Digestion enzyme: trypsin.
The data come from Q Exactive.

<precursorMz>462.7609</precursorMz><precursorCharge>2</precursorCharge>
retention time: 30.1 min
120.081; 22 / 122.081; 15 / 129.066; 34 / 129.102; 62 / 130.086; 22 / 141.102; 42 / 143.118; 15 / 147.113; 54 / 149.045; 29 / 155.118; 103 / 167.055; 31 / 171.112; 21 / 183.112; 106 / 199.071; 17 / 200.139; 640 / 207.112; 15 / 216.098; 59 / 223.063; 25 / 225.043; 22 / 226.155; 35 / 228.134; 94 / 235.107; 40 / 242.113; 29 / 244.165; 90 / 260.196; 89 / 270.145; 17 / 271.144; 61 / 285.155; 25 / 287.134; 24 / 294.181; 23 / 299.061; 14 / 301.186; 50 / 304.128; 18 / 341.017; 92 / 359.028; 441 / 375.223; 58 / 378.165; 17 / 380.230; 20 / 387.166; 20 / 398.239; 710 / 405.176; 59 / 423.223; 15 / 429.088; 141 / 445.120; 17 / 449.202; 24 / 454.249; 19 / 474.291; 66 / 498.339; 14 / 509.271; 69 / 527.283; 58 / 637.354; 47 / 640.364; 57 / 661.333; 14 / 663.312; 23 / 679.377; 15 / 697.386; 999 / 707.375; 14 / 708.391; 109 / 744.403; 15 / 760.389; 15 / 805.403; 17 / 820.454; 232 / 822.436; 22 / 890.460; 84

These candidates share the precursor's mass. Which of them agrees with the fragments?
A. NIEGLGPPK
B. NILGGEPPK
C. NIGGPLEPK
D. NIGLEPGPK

Best fit: D

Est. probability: 0.99
Ion assignments:
129.102  y1-18
130.086  y1-17
143.118  int IG-28
147.113  y1
171.112  int IG
200.139  a2
226.155  y2-18
228.134  b2
244.165  y2
285.155  b3
301.186  y3
380.230  b4-18
398.239  b4
454.249  parent-17^2+
509.271  b5-18
527.283  b5
640.364  y6
679.377  y7-18
697.386  y7